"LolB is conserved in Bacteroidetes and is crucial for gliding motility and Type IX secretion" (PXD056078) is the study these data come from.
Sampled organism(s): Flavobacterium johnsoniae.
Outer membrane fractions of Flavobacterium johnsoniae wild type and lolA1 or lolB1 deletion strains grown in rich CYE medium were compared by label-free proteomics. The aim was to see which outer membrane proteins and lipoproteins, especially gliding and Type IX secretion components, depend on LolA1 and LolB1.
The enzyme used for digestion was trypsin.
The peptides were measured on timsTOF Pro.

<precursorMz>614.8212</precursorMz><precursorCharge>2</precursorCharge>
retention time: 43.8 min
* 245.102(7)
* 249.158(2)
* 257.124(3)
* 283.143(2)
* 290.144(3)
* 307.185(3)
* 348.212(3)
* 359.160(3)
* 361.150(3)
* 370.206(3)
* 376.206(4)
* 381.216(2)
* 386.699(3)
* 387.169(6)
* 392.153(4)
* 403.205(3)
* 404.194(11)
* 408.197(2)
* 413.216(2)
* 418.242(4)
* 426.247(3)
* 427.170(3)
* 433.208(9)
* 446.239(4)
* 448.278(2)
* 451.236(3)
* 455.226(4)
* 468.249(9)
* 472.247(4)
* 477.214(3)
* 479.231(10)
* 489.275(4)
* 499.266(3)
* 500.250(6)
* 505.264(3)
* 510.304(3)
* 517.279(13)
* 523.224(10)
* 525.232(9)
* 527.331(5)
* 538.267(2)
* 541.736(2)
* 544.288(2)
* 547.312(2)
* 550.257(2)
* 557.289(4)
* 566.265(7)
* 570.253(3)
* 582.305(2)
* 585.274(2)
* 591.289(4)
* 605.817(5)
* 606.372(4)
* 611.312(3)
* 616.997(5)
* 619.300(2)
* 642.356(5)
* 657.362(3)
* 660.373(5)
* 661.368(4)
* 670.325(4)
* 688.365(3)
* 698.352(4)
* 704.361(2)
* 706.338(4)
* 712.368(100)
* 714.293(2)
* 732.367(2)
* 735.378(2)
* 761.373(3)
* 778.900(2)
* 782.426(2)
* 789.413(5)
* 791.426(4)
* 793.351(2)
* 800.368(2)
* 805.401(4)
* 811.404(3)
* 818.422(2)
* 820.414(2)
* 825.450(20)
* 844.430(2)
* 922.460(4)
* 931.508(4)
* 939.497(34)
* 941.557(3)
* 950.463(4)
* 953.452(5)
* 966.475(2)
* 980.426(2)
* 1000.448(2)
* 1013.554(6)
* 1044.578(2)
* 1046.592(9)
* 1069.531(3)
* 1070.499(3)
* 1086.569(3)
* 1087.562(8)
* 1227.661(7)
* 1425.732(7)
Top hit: AAFNLPFYASK
Certainty: 99%
PTMs: none
Share of listed intensity explained: 45%
Bond coverage: 5 of 10
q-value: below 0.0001
Protein: DUF6268 domain-containing protein (SAMN05444388_10159, A0A1M5FR34)
Observed mass: 1227.628 Da
Explained peaks: y4 at 468.249; y6 at 712.368; y7 at 825.450; y8 at 939.497; y9 at 1086.569; b4 at 404.194; b5 at 517.279; y8-NH3 at 922.460; y9-NH3 at 1069.531; b4-NH3 at 387.169; b5-H2O at 499.266; b5-NH3 at 500.250; prec-H2O²⁺ at 605.817; int(AFNL) at 446.239; int(PFYA) at 479.231; int(PFYAS) at 566.265